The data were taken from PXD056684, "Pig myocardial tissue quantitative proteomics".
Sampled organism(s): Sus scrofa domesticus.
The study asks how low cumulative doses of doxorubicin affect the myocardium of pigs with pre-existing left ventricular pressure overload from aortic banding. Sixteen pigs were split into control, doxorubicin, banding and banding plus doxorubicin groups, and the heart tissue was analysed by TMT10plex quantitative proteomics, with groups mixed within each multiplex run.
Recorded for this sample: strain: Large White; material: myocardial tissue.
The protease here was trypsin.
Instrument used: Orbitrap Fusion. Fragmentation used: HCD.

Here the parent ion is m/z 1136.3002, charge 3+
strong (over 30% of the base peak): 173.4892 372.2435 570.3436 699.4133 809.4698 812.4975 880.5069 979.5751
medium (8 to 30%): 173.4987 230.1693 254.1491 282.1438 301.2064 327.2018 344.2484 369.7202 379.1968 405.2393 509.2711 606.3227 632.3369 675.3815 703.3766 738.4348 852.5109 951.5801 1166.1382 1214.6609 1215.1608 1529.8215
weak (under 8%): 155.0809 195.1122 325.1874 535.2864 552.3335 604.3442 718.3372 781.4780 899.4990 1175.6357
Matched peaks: 699.41 [y6], 812.50 [y7 +I], 1175.64 [y10 +FTD], 1529.82 [y14], 1166.14 [y23++], 1214.66 [y24++ +P], 301.21 [b1 +[TMT6plex]-A], 372.24 [b2 +A], 570.34 [b4 +PT], 738.43 [b6 +PA], 809.47 [b7 +A], 880.51 [b8 +A], 979.58 [b9 +V], 552.33 [b4-H2O], 344.25 [a2], 781.48 [a7], 852.51 [a8], 951.58 [a9], 155.08 [internal PG], 195.11 [internal PP], 254.15 [internal PGV], 282.14 [internal PPS], 325.19 [internal PGVA], 379.20 [internal PPPS], 509.27 [internal PTPAAA], 535.29 [internal PPSPGV], 230.17 [cleaved tag], 1215.16 [y24++ M+1]
Possible identities:
#1 [TMT6plex]-AAPTPAAAVPPPSPGVAPVPTGVFTDIPISNIR, strong, 90%
Mods: a TMT 6/10/11-plex tag on the N-terminus | Formula: C154[13C]4H253N38[15N]O44 | Calculated mass: 3405.8863 Da | Mass error: -2.2 ppm | Cleavages seen: 12 of 32 | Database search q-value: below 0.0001 | Measured neutral mass: 3405.879 Da | Residues the ladder does not order: P3-T4, P5-A6, P11-V19, P20-V23, F24-D26, P28-R33